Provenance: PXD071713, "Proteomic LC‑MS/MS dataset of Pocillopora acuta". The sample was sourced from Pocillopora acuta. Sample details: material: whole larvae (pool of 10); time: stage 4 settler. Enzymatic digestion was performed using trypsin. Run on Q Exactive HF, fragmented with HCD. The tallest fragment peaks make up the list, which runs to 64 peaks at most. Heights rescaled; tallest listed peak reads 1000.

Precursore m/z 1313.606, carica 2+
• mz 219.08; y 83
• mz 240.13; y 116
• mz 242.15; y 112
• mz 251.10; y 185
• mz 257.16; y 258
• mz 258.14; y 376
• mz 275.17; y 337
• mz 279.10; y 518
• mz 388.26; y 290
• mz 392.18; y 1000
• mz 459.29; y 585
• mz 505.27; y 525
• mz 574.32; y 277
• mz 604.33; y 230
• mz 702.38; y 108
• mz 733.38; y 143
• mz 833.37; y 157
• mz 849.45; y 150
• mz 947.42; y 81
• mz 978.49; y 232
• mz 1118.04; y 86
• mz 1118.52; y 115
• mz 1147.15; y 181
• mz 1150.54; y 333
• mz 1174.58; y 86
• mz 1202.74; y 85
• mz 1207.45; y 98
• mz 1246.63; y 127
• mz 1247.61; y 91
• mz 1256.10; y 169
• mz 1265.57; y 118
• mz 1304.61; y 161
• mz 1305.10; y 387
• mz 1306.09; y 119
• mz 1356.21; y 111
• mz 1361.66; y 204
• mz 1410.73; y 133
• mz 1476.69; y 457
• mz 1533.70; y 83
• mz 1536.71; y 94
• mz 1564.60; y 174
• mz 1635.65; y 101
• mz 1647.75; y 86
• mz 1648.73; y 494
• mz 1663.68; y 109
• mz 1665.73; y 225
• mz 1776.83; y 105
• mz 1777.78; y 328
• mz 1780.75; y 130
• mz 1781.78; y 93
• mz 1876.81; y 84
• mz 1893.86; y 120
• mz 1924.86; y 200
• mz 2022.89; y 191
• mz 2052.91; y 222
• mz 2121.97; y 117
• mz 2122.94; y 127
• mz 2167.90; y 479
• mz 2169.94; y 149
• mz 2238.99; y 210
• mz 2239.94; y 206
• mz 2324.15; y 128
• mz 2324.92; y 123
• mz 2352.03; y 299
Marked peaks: b3 at 392.18; y4 at 459.29; b4 at 505.27; b2 at 279.10; b14 at 1648.73; b18 at 2167.90; b12 at 1476.69; precursor-NH3++ at 1305.10; y2-NH3 at 258.14; y2 at 275.17; y10 at 1150.54; b15 at 1777.78; b20 at 2352.03; y3 at 388.26; y5 at 574.32; y2-H2O at 257.16; y8 at 978.49; b5 at 604.33; y14 at 1665.73; b17 at 2052.91; b19 at 2238.99; b11 at 1361.66; b16 at 1924.86; y17 at 2022.89; a2 at 251.10; y21++ at 1256.10; precursor-H2O++ at 1304.61; y14++ at 833.37; y7 at 849.45; b6 at 733.38; y15 at 1780.75; b10 at 1246.63; y16 at 1893.86; y11 at 1265.57; y18 at 2121.97; LQ internal at 242.15; y6 at 702.38; y13 at 1536.71; y20++ at 1174.58; y19++ at 1118.04; y16-NH3 at 1876.81; b13 at 1533.70; y16++ at 947.42
Leading candidate: DYLLVELDERDDGDEFQDALQK
ID confidence: almost certain, 99%
Mods: none | Explained intensity: 81% | Backbone bonds with an ion: 20 of 21 | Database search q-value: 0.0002 | Protein match: Glutaredoxin-2, mitochondrial (pdam_00015247, A0A3M6UI22) | Protein positions: 74-95 | Neutral mass: 2625.197 Da